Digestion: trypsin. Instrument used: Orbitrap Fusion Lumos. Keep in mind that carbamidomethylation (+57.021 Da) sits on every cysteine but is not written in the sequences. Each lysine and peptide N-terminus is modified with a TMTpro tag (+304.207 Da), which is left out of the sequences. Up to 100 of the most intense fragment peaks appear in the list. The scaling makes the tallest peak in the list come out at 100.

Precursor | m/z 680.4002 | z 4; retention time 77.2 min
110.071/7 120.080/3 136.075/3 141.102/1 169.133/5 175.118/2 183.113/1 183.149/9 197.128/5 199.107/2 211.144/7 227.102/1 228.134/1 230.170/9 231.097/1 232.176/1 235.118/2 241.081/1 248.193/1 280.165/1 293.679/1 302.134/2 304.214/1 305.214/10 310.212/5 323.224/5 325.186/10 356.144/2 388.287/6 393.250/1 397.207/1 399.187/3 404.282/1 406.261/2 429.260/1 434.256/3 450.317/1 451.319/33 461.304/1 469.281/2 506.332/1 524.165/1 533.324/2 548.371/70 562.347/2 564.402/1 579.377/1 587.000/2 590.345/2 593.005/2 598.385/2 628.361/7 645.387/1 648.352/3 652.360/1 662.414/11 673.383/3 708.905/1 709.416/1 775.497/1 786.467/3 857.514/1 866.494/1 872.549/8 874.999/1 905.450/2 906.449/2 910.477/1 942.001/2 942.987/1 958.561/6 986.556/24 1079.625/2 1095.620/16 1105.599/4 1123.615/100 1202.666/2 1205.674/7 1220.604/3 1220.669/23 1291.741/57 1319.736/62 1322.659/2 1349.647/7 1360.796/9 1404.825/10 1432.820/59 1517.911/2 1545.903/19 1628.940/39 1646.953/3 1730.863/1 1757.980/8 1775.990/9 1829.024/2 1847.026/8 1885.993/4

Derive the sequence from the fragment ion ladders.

The precursor sits at m/z 680.4002 with charge 4+, so the neutral mass is 2717.572 Da.

Stepping through the y ions from the C-terminus, beginning from water plus a proton (19.018):
y1 451.319: +432.301 = K(+304.21)
y2 548.371: +97.052 = P
y3 662.414: +114.043 = N
y4 775.497: +113.083 = L/I
y5 872.549: +97.052 = P
From: last y ion; to: whole peptide (MH+); difference: 1846.03 = an unassigned stretch

Take a proton (1.007) as the start and read the b series from the N-terminus:
b 857.514: +856.507 = an unassigned stretch
b 986.556: +129.042 = E
b 1123.615: +137.059 = H
b 1220.669: +97.054 = P
b 1319.736: +99.067 = V
b 1432.820: +113.084 = L/I
b 1545.903: +113.083 = L/I
b 1646.953: +101.050 = T
b 1775.990: +129.037 = E
b 1847.026: +71.036 = A

What the steps support is [856.507 Da]EHPVLLTEAPLNPK; they leave the rest open. Each L may be isoleucine.

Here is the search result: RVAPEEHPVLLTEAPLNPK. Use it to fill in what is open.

Gap 856.507 -> [TMTpro]-RVAPE (856.509)
The peptide's calculated mass is 2717.573 Da.

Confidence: 0.98
Fragment ions: y1 451.319 | y2 548.371 | y3 662.414 | y4 775.497 | y5 872.549 | b5 857.514 | b5(2+) 429.260 | b6 986.556 | b7 1123.615 | b8 1220.669 | b9 1319.736 | b10 1432.820 | b11 1545.903 | b12 1646.953 | b13 1775.990 | b14 1847.026 | y3-NH3 645.387 | b7-H2O 1105.599 | b8-H2O 1202.666 | b12-H2O 1628.940 | b13-H2O 1757.980 | b14-H2O 1829.024 | a6 958.561 | a7 1095.620 | a9 1291.741 | a10 1404.825 | a11 1517.911 | int PV-CO 169.133 | int PL-CO 183.149 | int PV 197.128 | int PE-CO 199.107 | int PL 211.144 | int PE 227.102 | int LN 228.134 | int TE 231.097 | int HP 235.118 | int TEA 302.134 | int PVL 310.212 | int PLN 325.186 | int PEE 356.144 | int VAPE 397.207 | int TEAP 399.187 | Imm-H 110.071 | intact tag 305.214